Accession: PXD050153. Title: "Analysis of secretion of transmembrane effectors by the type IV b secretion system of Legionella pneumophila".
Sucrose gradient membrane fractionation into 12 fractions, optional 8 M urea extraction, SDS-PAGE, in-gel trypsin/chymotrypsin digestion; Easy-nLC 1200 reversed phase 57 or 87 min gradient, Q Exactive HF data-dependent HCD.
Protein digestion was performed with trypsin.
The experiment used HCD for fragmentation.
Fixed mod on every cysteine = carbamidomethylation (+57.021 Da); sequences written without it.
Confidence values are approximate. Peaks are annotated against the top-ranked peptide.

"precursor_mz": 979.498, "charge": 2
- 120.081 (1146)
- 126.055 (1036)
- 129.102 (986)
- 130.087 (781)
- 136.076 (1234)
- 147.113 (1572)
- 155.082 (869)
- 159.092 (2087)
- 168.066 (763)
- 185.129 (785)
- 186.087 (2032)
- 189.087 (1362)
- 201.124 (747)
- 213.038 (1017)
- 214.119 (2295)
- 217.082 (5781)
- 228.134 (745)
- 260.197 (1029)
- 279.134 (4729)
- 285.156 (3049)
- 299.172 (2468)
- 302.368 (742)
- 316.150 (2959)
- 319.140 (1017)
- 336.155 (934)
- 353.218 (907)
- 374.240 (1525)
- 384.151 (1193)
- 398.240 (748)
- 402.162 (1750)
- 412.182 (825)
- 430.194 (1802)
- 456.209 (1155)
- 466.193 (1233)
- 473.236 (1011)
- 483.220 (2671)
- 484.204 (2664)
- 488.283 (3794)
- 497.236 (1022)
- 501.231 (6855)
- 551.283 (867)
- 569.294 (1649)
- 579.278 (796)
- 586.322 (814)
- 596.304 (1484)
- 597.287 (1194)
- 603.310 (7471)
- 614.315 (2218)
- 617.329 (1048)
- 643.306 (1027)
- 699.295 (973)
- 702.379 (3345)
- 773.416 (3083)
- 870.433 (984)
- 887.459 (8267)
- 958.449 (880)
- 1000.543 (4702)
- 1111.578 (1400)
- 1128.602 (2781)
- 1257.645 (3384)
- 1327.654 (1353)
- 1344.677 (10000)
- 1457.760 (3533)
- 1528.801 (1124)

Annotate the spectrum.
147.113 -> y1; 260.197 -> y2; 374.240 -> y3; 488.283 -> y4; 603.310 -> y5; 702.379 -> y6; 773.416 -> y7; 887.459 -> y8; 1000.543 -> y9; 1128.602 -> y10; 1257.645 -> y11; 1344.677 -> y12; 1457.760 -> y13; 1528.801 -> y14; 217.082 -> b2; 316.150 -> b3; 430.194 -> b4; 501.231 -> b5; 614.315 -> b6; 958.449 -> b9; 129.102 -> y1-H2O; 130.087 -> y1-NH3; 870.433 -> y8-NH3; 1111.578 -> y10-NH3; 1327.654 -> y12-NH3; 412.182 -> b4-H2O; 483.220 -> b5-H2O; 484.204 -> b5-NH3; 596.304 -> b6-H2O; 597.287 -> b6-NH3; 189.087 -> a2; 473.236 -> a5; 586.322 -> a6; 185.129 -> internal AL; 186.087 -> internal NA; 201.124 -> internal LS; 214.119 -> internal VN; 228.134 -> internal IN; 285.156 -> internal VNA; 299.172 -> internal NAL; 398.240 -> internal VNAL

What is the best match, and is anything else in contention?
SEVNALSEQINAVN[Deamidated]NNIK
Confidence: 0.95

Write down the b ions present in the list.
b2, b3, b4, b5, b6 and b9.